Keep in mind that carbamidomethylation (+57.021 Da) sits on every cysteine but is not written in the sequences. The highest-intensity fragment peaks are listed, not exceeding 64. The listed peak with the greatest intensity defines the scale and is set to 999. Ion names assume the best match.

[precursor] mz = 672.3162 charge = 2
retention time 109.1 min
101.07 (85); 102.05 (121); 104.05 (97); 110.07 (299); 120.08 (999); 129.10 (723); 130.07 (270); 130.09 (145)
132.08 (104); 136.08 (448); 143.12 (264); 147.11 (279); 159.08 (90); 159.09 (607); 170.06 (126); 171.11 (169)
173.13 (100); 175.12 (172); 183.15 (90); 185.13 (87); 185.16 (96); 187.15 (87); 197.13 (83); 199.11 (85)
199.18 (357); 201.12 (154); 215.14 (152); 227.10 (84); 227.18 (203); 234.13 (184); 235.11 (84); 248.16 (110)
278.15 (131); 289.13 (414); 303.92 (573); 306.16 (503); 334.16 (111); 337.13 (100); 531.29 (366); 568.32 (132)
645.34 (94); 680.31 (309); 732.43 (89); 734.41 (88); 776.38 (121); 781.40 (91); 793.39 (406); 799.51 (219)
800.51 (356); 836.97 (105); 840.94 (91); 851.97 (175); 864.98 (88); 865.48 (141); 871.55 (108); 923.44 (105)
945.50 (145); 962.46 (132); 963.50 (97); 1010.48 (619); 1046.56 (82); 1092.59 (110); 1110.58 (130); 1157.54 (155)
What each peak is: imm(M) at 104.05, imm(F) at 120.08, y1-H2O at 129.10, y1-NH3 at 130.09, y1 at 147.11, imm(W) at 159.09, y2 at 248.16, a2 at 306.16, b2 at 334.16, y4 at 531.29, y5 at 645.34, y6 at 776.38, y7 at 923.44, y8 at 1010.48, y9 at 1157.54
Top hit: WFSFMNPWTK
Match confidence: high, 99%
Other candidates: n/a
PTMs: none | Molecular formula: C67H86N14O14S | Monoisotopic mass: 1342.6169 Da | Error: +0.7 ppm | Matched intensity: 38% | Order taken from the database: P7-W8

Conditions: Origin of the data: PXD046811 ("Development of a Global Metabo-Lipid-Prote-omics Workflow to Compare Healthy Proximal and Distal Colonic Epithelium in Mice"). Organism: Mus musculus. Sample conditions: genotype: wild type; health: healthy. The digest was prepared with trypsin. Tandem mass spectra were obtained on Q Exactive HF-X by means of HCD fragmentation.